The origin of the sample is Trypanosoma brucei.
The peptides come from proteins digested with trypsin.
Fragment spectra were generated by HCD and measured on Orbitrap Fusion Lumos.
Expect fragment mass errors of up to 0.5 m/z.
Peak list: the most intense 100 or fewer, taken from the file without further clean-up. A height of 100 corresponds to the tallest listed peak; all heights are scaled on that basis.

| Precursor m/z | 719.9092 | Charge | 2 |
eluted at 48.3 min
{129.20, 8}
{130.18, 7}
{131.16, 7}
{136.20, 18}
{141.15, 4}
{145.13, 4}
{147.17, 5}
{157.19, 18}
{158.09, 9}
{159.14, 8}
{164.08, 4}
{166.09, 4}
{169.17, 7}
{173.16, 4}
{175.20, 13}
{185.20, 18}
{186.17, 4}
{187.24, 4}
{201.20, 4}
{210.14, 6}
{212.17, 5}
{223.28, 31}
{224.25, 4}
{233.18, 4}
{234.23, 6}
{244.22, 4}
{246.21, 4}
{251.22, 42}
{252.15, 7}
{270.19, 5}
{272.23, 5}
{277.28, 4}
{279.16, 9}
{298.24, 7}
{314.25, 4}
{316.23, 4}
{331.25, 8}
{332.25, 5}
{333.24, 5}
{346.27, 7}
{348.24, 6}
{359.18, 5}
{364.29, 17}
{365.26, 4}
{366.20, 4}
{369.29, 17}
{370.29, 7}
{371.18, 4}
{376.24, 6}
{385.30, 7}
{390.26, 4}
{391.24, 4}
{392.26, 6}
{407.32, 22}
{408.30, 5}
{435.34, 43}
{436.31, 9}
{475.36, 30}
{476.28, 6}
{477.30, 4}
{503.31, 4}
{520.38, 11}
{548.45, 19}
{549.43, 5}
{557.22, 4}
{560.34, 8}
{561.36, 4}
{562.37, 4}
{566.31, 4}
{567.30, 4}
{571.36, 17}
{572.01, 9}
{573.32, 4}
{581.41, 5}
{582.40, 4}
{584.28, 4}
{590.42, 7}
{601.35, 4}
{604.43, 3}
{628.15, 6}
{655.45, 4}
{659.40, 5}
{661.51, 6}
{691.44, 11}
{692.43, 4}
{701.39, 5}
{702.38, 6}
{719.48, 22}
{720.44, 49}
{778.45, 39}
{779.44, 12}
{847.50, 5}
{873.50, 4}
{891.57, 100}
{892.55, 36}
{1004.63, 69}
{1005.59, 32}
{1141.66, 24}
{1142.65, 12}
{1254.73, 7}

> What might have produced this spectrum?
AILHILSTDVSGGR (confident, 99%)

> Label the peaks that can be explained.
* 157.19 = a2 or y1-H2O
* 175.20 = y1
* 185.20 = b2
* 272.23 = y3-NH3
* 298.24 = b3
* 346.27 = y7 2+
* 376.24 = y4
* 407.32 = a4
* 435.34 = b4
* 436.31 = b4 13C
* 475.36 = y5
* 476.28 = y5 13C
* 520.38 = a5
* 548.45 = b5
* 549.43 = b5 13C
* 571.36 = y11 2+
* 573.32 = y6-NH3
* 590.42 = y6
* 661.51 = b6
* 691.44 = y7
* 692.43 = y7 13C
* 778.45 = y8
* 779.44 = y8 13C
* 873.50 = y9-H2O
* 891.57 = y9
* 892.55 = y9 13C
* 1004.63 = y10
* 1005.59 = y10 13C
* 1141.66 = y11
* 1142.65 = y11 13C
* 1254.73 = y12

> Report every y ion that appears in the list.
y1, y4, y5, y6, y7, y8, y9, y10, y11 and y12.

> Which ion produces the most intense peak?
The annotation at m/z 891.57 is y9, which stands for the last 9 residues (LSTDVSGGR), charge 1+.